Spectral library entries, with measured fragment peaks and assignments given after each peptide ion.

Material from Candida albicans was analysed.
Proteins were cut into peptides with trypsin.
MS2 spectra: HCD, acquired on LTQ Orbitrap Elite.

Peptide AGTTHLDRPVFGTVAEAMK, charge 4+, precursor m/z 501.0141
101.072 = 2263 <a2>
102.056 = 2781 <E immonium>
104.054 = 4414 <M immonium>
110.072 = 6357 <H immonium>
113.072 = 1080
120.082 = 4985 <F immonium>
127.087 = 1017
129.067 = 1947 <b2>
129.103 = 7134 <y1-H2O>
130.087 = 7407 <y1-NH3>
131.082 = 947
136.077 = 1970
147.114 = 10000 <y1>
169.134 = 1069
171.114 = 909 <internal VA>
173.093 = 2076 <internal AE-CO>
175.091 = 842
185.094 = 837
201.088 = 5034 <internal AE>
239.115 = 1604 <internal TH>
260.144 = 1047 <y2-H2O>
272.125 = 4873 <internal AEA>
278.155 = 5586 <y2>
331.200 = 812
349.193 = 5620 <y3>
426.722 = 1420 <b8²⁺>
440.225 = 847 <a5>
460.224 = 1877 <y4-H2O>
468.222 = 929 <b5>
475.253 = 1765 <b9²⁺>
478.236 = 3193 <y4>
489.269 = 844
503.269 = 1035
510.786 = 1479
512.276 = 1909
524.783 = 1719 <b10²⁺>
549.273 = 8203 <y5>
557.630 = 1794 <y15³⁺>
562.803 = 1137
591.309 = 1266 <y16³⁺>
598.320 = 1393 <b11²⁺>
626.830 = 3345 <b12²⁺>
632.831 = 1368
641.837 = 1687
644.341 = 1444
648.344 = 1503 <y6>
654.350 = 804
655.342 = 1864
659.345 = 1036
661.852 = 880
663.357 = 1032
668.350 = 3464 <b13-H2O²⁺>
677.352 = 2673 <b13²⁺>
682.360 = 856
691.370 = 801
710.868 = 869 <y13²⁺>
711.373 = 936 <y13²⁺ M+1>
717.881 = 832 <b14-H2O²⁺>
726.887 = 1536 <b14²⁺>
767.412 = 2493 <y14²⁺>
791.401 = 1100
806.417 = 849 <y8>
835.940 = 842 <y15²⁺>
886.479 = 970
How sure: 0.99

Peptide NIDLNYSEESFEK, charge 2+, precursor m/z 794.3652
101.072 = 298
102.056 = 348 <E immonium>
110.072 = 287
113.108 = 276
120.081 = 815 <F immonium>
129.103 = 1132 <y1-H2O>
130.087 = 557 <y1-NH3>
136.076 = 1030 <Y immonium>
141.103 = 1146
147.114 = 1271 <y1>
155.119 = 1785
175.120 = 570
183.114 = 1646
187.109 = 616
187.145 = 426
200.141 = 10000 <a2>
201.124 = 845 <internal ID-CO>
211.109 = 782 <b2-NH3>
212.140 = 291
215.140 = 496
217.083 = 405 <internal SE>
228.135 = 3489 <b2>
229.119 = 696 <internal ID>
231.097 = 337 <internal EE-CO>
240.136 = 355
250.120 = 363 <internal NY-CO>
258.092 = 613
258.147 = 521 <y2-H2O>
259.093 = 641 <internal EE>
276.158 = 503 <y2>
278.114 = 295 <internal NY>
284.126 = 439
309.109 = 377
325.153 = 323 <b3-H2O>
326.135 = 665 <b3-NH3>
343.163 = 3354 <b3>
346.128 = 243 <internal SEE>
349.175 = 659
371.178 = 302
423.227 = 711 <y3>
453.165 = 296
456.250 = 258 <b4>
462.262 = 245
466.233 = 292
470.191 = 498
506.225 = 295 <internal DLNY>
510.259 = 1456 <y4>
639.302 = 755 <y5>
768.345 = 632 <y6>
785.415 = 335
796.303 = 2214
797.456 = 745
855.378 = 1714 <y7>
1007.469 = 364
1016.577 = 246
1018.440 = 1324 <y8>
1033.477 = 264
1112.546 = 291
1115.464 = 377 <y9-NH3>
1131.605 = 247
1132.476 = 1348 <y9>
1245.574 = 710 <y10>
1343.579 = 311 <y11-NH3>
1360.601 = 2009 <y11>
How sure: 0.99